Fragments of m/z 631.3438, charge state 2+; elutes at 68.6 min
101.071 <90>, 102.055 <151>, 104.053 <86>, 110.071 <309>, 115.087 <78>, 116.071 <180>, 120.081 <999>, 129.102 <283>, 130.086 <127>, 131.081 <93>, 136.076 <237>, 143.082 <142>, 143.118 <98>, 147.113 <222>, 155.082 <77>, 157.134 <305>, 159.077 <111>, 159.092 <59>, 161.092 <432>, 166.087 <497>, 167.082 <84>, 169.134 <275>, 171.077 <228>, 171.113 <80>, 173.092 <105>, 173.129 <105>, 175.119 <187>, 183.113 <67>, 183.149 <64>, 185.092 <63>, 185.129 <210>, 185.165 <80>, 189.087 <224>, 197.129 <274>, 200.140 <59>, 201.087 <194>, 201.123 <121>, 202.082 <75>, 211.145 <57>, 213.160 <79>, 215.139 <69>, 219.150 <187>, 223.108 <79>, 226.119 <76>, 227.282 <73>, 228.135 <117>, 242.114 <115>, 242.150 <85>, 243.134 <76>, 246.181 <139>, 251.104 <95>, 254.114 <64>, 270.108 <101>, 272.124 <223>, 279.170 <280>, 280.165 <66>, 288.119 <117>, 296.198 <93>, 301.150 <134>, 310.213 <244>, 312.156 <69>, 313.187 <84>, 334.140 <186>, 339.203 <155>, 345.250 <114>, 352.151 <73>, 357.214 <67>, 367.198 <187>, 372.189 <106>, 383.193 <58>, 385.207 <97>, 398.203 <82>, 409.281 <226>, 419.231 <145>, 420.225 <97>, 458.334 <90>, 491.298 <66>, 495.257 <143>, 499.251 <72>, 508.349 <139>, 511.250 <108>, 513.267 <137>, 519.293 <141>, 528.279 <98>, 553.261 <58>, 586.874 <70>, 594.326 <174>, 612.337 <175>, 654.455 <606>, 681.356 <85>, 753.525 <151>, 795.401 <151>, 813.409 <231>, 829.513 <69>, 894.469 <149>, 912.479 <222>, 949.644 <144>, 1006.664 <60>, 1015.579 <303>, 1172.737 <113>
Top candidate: EAAIQVSNVAIF - 75%; alternatively EAAIQVSNVALF - 20%
The sequence fits with Ile and with Leu.
Measured neutral mass: 1260.673 Da
Peak assignments (best match): y1 (166.087), y2 (279.170), b2 (201.087), b3 (272.124), b4 (385.207), b5 (513.267), b6 (612.337), b8 (813.409), b9 (912.479), b3-H2O (254.114), b4-H2O (367.198), b5-H2O (495.257), b6-H2O (594.326), b7-H2O (681.356), b8-H2O (795.401), b9-H2O (894.469), a1 (102.055), a2 (173.092), a4 (357.214), internal VSN (301.150), internal AIQ (313.187), internal SNVA (372.189), imm. Q (101.071), imm. F (120.081)

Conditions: Proteolytic enzyme: trypsin. Fragmentation by HCD.